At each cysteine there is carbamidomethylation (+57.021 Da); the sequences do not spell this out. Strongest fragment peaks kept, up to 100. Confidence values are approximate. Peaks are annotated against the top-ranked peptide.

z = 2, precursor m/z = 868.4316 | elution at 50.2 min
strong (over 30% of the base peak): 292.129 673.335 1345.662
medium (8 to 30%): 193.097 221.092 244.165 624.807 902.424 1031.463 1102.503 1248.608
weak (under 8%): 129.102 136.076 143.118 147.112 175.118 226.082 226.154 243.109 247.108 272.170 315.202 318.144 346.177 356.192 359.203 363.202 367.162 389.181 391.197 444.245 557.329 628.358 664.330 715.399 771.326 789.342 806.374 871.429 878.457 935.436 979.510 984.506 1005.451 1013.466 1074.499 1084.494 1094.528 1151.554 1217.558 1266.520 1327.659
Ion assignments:
y1 147.112
y2 244.165
y3 315.202
y4 444.245
y5 557.329
y7 715.399
y8 878.457
y9 979.510
y10 1094.528
y11 1151.554
y12 1248.608
y12++ 624.807
y13 1345.662
y13++ 673.335
b2 221.092
b3 292.129
b4 391.197
y1-H2O 129.102
y2-H2O 226.154
y13-H2O 1327.659
y13-H2O++ 664.330
a2 193.097
a4 363.202
internal-PPGD 367.162
imm. Y 136.076
Peptide matches: {"GYAVPPGDTYSAIEAPK": "secure, 99%"}
Molecular formula: C79H118N18O26
Calculated monoisotopic mass: 1734.8465 Da
Intensity explained: 78%
Backbone bonds with an ion: 14 of 16
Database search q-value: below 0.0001
Protein's organism: Sordaria macrospora

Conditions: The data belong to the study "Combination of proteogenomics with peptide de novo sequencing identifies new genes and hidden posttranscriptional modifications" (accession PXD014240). The sample is from Sordaria macrospora. Experimental condition: strain: R19027 (wild type); genotype: wild type; genome: PRJNA391581; material: mycelium; time: 7 days; medium: BMM liquid medium; method: trypsin digestion, pH 8. Digestion was done with trypsin.